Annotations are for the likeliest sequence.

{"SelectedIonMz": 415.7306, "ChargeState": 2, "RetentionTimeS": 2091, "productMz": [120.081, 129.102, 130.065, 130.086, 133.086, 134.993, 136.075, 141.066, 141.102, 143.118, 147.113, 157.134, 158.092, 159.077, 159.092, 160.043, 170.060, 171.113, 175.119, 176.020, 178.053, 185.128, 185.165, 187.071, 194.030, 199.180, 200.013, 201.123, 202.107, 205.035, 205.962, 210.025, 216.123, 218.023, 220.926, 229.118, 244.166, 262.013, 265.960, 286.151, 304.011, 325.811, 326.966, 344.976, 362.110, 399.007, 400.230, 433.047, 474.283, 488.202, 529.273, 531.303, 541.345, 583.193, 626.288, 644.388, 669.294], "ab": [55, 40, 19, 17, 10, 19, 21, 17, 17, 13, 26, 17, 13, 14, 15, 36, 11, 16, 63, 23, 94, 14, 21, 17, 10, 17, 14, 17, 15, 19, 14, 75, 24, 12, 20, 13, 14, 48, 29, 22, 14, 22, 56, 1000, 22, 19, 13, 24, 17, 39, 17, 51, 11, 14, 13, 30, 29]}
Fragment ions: {"y1": 175.119, "y3": 474.283, "y4": 531.303, "y5": 644.388, "b2": 187.071, "y1-NH3": 158.092, "a2": 159.077, "imm(W)": 159.092}
Putative peptide: ADLGLWR, 90%
Modifications: none; Elemental formula: C38H59N11O10; Theoretical neutral mass: 829.4446 Da; Error: +2.4 ppm; Intensity explained: 9%; Bonds covered: 4 of 6; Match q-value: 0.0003; From protein: E3 ubiquitin-protein ligase TRIP12 (TRIP12, Q14669); Residues: 1645-1651; Taxon: Homo sapiens; Precursor neutral mass: 829.447 Da

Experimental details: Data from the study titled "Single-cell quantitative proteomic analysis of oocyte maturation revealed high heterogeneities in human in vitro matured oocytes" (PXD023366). Organism: Homo sapiens. Recorded for this sample: material: oocyte (single cell); time: germinal vesicle stage; treatment: none (immature). Proteins were subjected to digestion with trypsin. Mass spectrometer: Q Exactive HF. Fragmentation method: HCD.